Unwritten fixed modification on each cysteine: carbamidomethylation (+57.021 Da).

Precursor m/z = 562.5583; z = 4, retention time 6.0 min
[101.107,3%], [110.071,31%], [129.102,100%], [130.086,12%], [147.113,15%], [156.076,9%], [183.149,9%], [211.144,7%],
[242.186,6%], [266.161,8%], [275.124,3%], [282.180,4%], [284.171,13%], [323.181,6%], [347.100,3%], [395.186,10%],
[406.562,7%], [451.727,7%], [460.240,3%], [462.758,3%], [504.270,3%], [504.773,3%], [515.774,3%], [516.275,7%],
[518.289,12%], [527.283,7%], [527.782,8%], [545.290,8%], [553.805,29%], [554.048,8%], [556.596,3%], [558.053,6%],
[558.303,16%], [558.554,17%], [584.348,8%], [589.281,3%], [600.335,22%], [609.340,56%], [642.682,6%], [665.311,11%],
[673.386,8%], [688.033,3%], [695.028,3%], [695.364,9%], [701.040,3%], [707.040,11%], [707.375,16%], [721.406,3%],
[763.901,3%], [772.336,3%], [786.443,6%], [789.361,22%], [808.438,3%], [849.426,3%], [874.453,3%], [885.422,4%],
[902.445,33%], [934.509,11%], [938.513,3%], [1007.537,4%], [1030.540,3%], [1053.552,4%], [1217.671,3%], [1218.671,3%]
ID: KGHHEAEIKPLAQSHATKHK
Probability: 50%
Not ruled out: KGHHEAELKPLAQSHATKHK (45%)
Ions assigned for the leading candidate:
y1-H2O+	129.102
y11++	609.340
b8+	902.445
imm. H	110.071
y11-H2O++	600.335
b7+	789.361
parent-NH3++++ isotope	558.554
y19+++ isotope	707.375
parent-NH3++++	558.303
y1+	147.113
y2+	284.171
y1-NH3+	130.086
y19+++	707.040
b7++	395.186
int. PL-CO	183.149
y12++	673.386
y5+	584.348
y2-H2O+	266.161
y18++++	516.275
int. PL	211.144
y11+++	406.562
b8++	451.727
parent-H2O++++	558.053
int. IK	242.186
b3+	323.181
int. PLA	282.180
b8-NH3+	885.422
y9+	1007.537
y7+	808.438
y11+ isotope	1218.671
y6+	721.406
b9++	515.774
b9+	1030.540
b5+	589.281
y18+++	688.033
b4+	460.240
y9++ isotope	504.773
y11+	1217.671
a8+	874.453
y9++	504.270
b14++	763.901
a1+	101.107
b7-NH3+	772.336
b19+++	701.040
int. HH	275.124

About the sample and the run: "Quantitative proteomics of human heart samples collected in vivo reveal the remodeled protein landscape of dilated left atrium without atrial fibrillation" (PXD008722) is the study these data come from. In terms of species, the sample is from Homo sapiens. Proteins were subjected to digestion with trypsin. The instrument in this experiment was Q Exactive; ions were fragmented by HCD.